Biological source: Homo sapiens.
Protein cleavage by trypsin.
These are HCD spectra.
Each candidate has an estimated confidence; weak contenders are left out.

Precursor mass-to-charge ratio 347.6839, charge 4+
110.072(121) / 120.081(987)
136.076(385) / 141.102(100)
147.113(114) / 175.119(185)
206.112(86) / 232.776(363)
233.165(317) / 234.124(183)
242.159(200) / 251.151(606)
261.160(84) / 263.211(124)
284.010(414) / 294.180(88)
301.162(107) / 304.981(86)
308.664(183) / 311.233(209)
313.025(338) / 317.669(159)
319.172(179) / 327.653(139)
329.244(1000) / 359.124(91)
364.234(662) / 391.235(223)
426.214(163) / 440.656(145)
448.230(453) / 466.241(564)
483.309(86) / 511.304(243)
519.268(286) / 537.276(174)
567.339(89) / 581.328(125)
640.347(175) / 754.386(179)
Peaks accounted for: y1 +R at 175.119, y3 +SG at 319.172, y4 +F at 466.241, y5 +A at 537.276, y6++ +P at 317.669, b2 +LH at 251.151, b3 +L at 364.234, b4 +F at 511.304, b5 +E at 640.347, b6 +N at 754.386, y3-H2O at 301.162, y4-H2O at 448.230, y5-H2O at 519.268, y6-H2O++ at 308.664, a4 at 483.309, internal LF-CO at 233.165, internal LF at 261.160, imm. H at 110.072, imm. F at 120.081
Best candidate: LHLFENPAFSGR
Est. probability: 99%
Could also be: none found
Mods: none
Elemental formula: C64H94N18O17
Precursor error: +1.5 ppm
Share of listed intensity explained: 55%
Protein: Beta-crystallin B3 (CRYBB3, P26998)
Measured neutral mass: 1386.706 Da